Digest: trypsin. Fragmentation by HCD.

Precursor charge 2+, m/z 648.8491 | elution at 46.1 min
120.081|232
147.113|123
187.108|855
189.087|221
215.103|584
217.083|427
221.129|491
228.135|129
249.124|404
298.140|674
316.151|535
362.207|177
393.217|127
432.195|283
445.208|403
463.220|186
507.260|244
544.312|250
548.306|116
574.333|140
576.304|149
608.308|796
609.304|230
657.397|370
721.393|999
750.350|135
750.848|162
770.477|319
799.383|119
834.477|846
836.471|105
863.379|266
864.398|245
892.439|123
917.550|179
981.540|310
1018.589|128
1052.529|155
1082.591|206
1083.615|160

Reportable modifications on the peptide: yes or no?
Yes. Modification entry: oxidation on M9.

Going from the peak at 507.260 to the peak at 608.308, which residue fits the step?
The residue matching the gap of 101.048 is threonine (T), residue mass 101.048.

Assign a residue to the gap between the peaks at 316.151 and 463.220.
A residue mass of 147.068, that of phenylalanine (F), matches the observed gap of 147.069.

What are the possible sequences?
DVTFLITNM[Oxidation]VK
Match confidence: high
Other contenders: none

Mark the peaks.
y6 (721.393) | a2 (187.108) | y7 (834.477) | y5 (608.308) | b3-H2O (298.140) | b2 (215.103) | b3 (316.151) | int(TF-CO) (221.129) | int(TF) (249.124) | b4-H2O (445.208) | y6-CH4SO (657.397) | y7-CH4SO (770.477) | y8 (981.540) | y5-CH4SO (544.312) | y4 (507.260) | Imm-F (120.081) | y9 (1082.591) | b4 (463.220) | y8-CH4SO (917.550) | int(TFL) (362.207) | b5 (576.304) | y9-CH4SO (1018.589) | y3 (393.217) | y1 (147.113) | a5 (548.306)

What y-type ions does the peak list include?
y1, y3, y4, y5, y6, y7, y8 and y9.

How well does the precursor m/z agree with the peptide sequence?
Against the calculated m/z of 648.8470, the error is +3.2 ppm.